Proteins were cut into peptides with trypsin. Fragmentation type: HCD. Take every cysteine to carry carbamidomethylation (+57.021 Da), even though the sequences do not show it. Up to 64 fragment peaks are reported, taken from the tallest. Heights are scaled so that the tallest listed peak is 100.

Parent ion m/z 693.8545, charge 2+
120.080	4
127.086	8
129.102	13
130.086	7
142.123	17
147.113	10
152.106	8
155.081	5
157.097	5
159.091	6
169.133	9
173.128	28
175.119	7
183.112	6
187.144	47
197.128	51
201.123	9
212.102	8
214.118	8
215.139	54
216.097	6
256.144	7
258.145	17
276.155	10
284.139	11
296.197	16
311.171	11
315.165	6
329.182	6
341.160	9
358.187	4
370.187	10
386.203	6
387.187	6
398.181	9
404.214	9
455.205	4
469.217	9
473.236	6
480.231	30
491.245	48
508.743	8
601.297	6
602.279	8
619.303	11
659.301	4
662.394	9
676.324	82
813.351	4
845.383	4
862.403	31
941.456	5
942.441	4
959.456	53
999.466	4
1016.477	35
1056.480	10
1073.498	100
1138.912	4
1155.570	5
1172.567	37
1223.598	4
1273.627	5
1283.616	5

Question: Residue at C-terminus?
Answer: Lysine, symbol K.

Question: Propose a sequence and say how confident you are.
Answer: LTVGGPWGQSQEK [99%]

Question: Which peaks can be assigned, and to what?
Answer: 127.086 is internal GP-CO; 129.102 is y1-H2O; 130.086 is y1-NH3; 147.113 is y1; 155.081 is internal GP; 157.097 is internal VG; 159.091 is immonium W; 173.128 is internal TV-CO; 183.112 is internal TV-H2O; 187.144 is a2; 197.128 is b2-H2O; 201.123 is internal TV; 212.102 is internal GGP; 214.118 is internal VGG; 215.139 is b2; 216.097 is internal QS; 256.144 is internal PW-CO; 258.145 is y2-H2O; 276.155 is y2; 284.139 is internal PW; 296.197 is b3-H2O; 311.171 is internal VGGP; 315.165 is internal TVGG; 341.160 is internal GPW; 386.203 is y3-H2O; 387.187 is y3-NH3; 398.181 is internal GGPW; 404.214 is y3; 469.217 is internal PWGQ; 473.236 is y4-H2O; 480.231 is y8 2+; 491.245 is y4; 508.743 is y9 2+; 601.297 is y5-H2O; 602.279 is y5-NH3; 619.303 is y5; 659.301 is y6-NH3; 676.324 is y6; 845.383 is y7-NH3; 862.403 is y7; 959.456 is y8; 1016.477 is y9; 1056.480 is y10-NH3; 1073.498 is y10; 1172.567 is y11

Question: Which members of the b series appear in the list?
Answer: b2.

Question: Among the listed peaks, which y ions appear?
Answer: y1, y2, y3, y4, y5, y6, y7, y8, y9, y10 and y11.